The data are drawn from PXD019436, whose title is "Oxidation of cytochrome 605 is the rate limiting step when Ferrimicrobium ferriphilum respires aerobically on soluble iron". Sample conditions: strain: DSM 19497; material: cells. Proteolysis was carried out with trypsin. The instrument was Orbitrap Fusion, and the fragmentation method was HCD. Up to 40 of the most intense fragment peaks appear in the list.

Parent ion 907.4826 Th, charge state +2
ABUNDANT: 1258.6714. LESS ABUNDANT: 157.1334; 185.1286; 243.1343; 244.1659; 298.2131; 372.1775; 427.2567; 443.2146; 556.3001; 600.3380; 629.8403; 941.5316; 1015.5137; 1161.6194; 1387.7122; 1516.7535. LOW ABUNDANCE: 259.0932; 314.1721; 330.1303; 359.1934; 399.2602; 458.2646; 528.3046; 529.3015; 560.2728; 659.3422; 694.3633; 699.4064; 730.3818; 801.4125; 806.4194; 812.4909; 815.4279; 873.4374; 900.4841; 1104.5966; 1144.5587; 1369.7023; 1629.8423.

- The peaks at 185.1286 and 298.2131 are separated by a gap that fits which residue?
  Peak-to-peak difference 113.0845; matches leucine or isoleucine (L/I), residue mass 113.0841.

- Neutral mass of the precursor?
  By the relation M = (m/z − 1.00728) × 2, M is 1812.951 Da.

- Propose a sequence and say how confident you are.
  AILEEPGYELVAAVDPK [99%]

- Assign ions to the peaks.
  {"a2": 157.1334, "b2": 185.1286, "internal LE": 243.1343, "y2": 244.1659, "internal EE": 259.0932, "b3": 298.2131, "y3": 359.1934, "internal LEE": 372.1775, "a4": 399.2602, "b4": 427.2567, "y4": 458.2646, "a5": 528.3046, "y5": 529.3015, "b5": 556.3001, "internal PGYEL": 560.2728, "y6": 600.3380, "y12++": 629.8403, "internal PGYELV": 659.3422, "y13++": 694.3633, "y7": 699.4064, "y15-H2O++": 806.4194, "y8": 812.4909, "y15++": 815.4279, "b8": 873.4374, "y9": 941.5316, "y10": 1104.5966, "y11": 1161.6194, "y12": 1258.6714, "y13-H2O": 1369.7023, "y13": 1387.7122, "y14": 1516.7535, "y15": 1629.8423}

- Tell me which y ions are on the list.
  y2, y3, y4, y5, y6, y7, y8, y9, y10, y11, y12, y13, y14 and y15.